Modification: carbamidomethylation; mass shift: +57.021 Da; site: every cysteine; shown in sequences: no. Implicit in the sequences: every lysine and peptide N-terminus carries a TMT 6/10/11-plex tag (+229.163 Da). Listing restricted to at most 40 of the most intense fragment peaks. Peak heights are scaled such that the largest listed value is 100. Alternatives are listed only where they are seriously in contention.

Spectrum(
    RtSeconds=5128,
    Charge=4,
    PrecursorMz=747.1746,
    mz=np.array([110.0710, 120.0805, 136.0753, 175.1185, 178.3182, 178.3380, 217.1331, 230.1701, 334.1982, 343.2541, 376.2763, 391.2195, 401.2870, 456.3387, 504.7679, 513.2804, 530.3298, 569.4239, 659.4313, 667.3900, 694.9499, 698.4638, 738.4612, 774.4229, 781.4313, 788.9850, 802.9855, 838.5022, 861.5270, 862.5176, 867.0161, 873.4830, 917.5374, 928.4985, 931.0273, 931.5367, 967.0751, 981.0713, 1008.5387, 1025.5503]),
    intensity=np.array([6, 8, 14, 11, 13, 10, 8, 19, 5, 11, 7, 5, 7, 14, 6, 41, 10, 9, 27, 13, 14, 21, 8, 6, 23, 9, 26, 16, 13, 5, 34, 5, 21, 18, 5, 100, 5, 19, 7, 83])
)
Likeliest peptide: LILEYVKASEAGEVPFNHEILR
Certainty: 0.99
PTMs: only the fixed ones; Monoisotopic mass: 2984.6741 Da; Precursor error: -1.6 ppm; Cleavages seen: 19 of 21; Protein: COP9 signalosome complex subunit 6 (COPS6, Q7L5N1); Residues: 237-258; Taxon: Homo sapiens; Neutral mass: 2984.669 Da; Order not shown by the fragments: V6-K7
Explained peaks: y1 at 175.1185, y3 at 401.2870, y4 at 530.3298, y5 at 667.3900, y5++ at 334.1982, y6 at 781.4313, y6++ at 391.2195, y7 at 928.4985, y8 at 1025.5503, y8++ at 513.2804, b1 at 343.2541, b2 at 456.3387, b3 at 569.4239, b4 at 698.4638, b5 at 861.5270, b7++ at 659.4313, b8++ at 694.9499, b9++ at 738.4612, b10++ at 802.9855, b11++ at 838.5022, b12++ at 867.0161, b13++ at 931.5367, b14++ at 981.0713, y8-NH3++ at 504.7679, imm(H) at 110.0710, imm(F) at 120.0805, imm(Y) at 136.0753, intact tag at 230.1701

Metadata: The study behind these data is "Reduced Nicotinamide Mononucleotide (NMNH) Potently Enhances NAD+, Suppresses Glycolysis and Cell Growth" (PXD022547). The material is from Homo sapiens. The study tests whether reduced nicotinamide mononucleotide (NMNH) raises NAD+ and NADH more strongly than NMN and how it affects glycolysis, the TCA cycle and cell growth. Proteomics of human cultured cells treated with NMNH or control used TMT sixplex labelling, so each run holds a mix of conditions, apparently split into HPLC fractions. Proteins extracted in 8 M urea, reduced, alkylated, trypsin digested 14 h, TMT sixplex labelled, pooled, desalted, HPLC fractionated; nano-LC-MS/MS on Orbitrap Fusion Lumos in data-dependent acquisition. Conditions of this sample: material: cultured cells. The proteins were cleaved with trypsin. The instrument in this experiment was Orbitrap Fusion Lumos; ions were fragmented by HCD.